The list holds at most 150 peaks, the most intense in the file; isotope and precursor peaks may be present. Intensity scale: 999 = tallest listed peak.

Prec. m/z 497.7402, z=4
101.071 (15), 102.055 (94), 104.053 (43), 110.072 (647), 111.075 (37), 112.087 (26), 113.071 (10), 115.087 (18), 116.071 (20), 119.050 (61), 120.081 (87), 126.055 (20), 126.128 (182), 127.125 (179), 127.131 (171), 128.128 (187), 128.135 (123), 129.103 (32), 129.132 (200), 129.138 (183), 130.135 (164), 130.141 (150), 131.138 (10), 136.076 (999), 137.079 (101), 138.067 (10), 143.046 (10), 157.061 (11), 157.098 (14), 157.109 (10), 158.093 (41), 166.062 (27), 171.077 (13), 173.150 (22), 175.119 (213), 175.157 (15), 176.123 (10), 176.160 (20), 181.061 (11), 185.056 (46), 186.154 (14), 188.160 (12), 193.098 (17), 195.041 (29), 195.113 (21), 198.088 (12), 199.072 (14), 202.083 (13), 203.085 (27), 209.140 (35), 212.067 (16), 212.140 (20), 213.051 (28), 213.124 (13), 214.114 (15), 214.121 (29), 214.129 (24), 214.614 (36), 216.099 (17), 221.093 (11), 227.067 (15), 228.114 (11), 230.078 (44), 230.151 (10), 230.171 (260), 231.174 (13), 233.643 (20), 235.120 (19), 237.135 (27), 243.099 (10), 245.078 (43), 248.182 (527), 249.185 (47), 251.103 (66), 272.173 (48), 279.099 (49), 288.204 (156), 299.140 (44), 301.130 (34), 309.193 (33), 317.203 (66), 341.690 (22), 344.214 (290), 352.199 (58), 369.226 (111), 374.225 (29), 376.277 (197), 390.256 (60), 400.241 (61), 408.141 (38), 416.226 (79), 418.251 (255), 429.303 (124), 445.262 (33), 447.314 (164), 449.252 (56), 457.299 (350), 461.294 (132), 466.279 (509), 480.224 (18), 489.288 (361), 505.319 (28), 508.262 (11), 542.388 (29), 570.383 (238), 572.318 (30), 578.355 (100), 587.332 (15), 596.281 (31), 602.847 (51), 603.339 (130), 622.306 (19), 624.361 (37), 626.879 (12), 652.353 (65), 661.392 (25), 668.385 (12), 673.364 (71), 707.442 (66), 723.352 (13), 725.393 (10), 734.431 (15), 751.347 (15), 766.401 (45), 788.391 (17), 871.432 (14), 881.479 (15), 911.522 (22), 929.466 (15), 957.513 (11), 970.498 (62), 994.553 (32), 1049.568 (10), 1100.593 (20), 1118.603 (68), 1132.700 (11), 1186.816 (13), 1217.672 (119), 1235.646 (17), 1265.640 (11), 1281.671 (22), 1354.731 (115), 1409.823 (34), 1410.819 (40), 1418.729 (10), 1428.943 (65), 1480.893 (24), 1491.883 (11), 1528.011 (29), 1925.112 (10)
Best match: [TMT6plex]-STAYEDYYYHPPPR
Estimated probability: 99%
PTMs: a TMT 6/10/11-plex tag on the N-terminus
Elemental formula: C90[13C]4H127N20[15N]O27
Theoretical neutral mass: 1986.9315 Da
Backbone bonds with an ion: 11 of 13
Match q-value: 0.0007
Protein: Heterogeneous nuclear ribonucleoprotein R (HNRNPR, O43390)
Organism: Homo sapiens
Neutral mass: 1986.932 Da
Order taken from the database: E5-Y7
Interpreted peaks: [(102.055, "Imm-E"), (110.072, "Imm-H"), (111.075, "Imm-H iso1"), (112.087, "Imm-R-NH3"), (126.128, "tag reporter"), (127.125, "tag reporter"), (127.131, "tag reporter"), (128.128, "tag reporter"), (128.135, "tag reporter"), (129.132, "tag reporter"), (129.138, "tag reporter"), (130.135, "tag reporter"), (130.141, "tag reporter"), (131.138, "tag reporter"), (136.076, "Imm-Y"), (137.079, "Imm-Y iso1"), (157.109, "y1-H2O"), (158.093, "y1-NH3"), (175.119, "y1"), (176.123, "y1 iso1"), (195.113, "PP internal"), (227.067, "ED-H2O internal"), (230.171, "tag ion"), (231.174, "tag ion iso1"), (233.643, "y4++"), (235.120, "HP internal"), (245.078, "ED internal"), (251.103, "DY-CO internal"), (272.173, "y2"), (279.099, "DY internal"), (301.130, "YH internal"), (317.203, "b1"), (352.199, "y3-NH3"), (369.226, "y3"), (390.256, "a2"), (400.241, "b2-H2O"), (408.141, "YED internal"), (418.251, "b2"), (449.252, "y4-NH3"), (461.294, "a3"), (466.279, "y4"), (489.288, "b3"), (603.339, "y5"), (624.361, "a4"), (652.353, "b4"), (766.401, "y6"), (929.466, "y7")]

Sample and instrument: The sample is from Homo sapiens. Digested with trypsin. Instrument of acquisition: Q Exactive HF-X. The software merged each recognised isotope cluster into one peak at charge 1.